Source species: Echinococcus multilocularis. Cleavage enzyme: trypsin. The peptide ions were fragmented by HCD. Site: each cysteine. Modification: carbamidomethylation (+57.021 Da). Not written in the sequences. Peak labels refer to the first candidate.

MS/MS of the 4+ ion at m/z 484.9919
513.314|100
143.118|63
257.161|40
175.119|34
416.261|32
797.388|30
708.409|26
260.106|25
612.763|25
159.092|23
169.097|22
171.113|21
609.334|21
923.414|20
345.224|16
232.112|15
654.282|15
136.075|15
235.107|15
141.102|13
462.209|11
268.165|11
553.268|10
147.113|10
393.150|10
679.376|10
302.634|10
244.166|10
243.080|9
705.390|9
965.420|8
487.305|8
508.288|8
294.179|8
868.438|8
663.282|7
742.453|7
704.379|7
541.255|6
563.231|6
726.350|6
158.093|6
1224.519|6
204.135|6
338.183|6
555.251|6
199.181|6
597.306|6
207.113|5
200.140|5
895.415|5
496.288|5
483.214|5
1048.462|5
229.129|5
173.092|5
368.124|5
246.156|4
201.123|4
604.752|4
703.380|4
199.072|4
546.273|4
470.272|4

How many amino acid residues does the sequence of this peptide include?
17 amino acid residues.

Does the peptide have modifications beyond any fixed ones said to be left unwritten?
Negative.

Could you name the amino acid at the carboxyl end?
Arginine (R).

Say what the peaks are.
- 175.119: y1 +R
- 246.156: y2 +A
- 345.224: y3 +V
- 416.261: y4 +A
- 513.314: y5 +P
- 257.161: y5++
- 260.106: b2 +VC
- 553.268: b4 +HR
- 923.414: b8
- 462.209: b8++
- 555.251: b9++ +W
- 1224.519: b10 +D
- 612.763: b10++
- 663.282: b11++ +T
- 158.093: y1-NH3
- 229.129: y2-NH3
- 496.288: y5-NH3
- 654.282: b11-H2O++
- 232.112: a2
- 895.415: a8
- 141.102: internal-PA-CO
- 143.118: internal-AV-CO
- 169.097: internal-PA
- 171.113: internal-AV
- 201.123: internal-TV
- 268.165: internal-VPA
- 159.092: W immonium

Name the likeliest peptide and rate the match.
VCHRPSGEWDTVPAVAR
Match confidence: 0.99

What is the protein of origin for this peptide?
Aconitate hydratase, mitochondrial (EmuJ_000158800, A0A087VZY6), residues 630 to 646.